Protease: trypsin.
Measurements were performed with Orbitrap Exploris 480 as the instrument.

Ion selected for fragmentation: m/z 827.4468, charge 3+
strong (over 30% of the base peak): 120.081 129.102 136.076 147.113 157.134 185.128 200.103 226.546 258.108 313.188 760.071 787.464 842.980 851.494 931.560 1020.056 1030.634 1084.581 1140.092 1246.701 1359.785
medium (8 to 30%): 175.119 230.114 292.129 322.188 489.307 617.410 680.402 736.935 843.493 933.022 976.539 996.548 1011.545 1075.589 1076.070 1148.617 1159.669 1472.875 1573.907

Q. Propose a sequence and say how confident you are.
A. LAQESSYQTLLSEVNSLKDKVK
Match probability: 99%

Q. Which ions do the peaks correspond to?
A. y11 (1246.701), a2 (157.134), y18^2 (1020.056), y12 (1359.785), y19^2 (1084.581), b2 (185.128), y1-18 (129.102), imm Y (136.076), b3 (313.188), y14^2 (787.464), y8 (931.560), internal AQ (200.103), internal QE (258.108), y1 (147.113), y20-17^2 (1140.092), y15-17^2 (842.980), y9 (1030.634), y15^2 (851.494), y17^2 (976.539), y19-17^2 (1076.070), y16^2 (933.022), y14 (1573.907), internal QT (230.114), y20^2 (1148.617), y13 (1472.875), y10 (1159.669), y12^2 (680.402), y18-17^2 (1011.545), internal YQ (292.129), y4 (489.307), y13^2 (736.935)

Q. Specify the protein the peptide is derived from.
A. S-layer protein (Ferpe_0956, H9UC23), residues 533 to 554.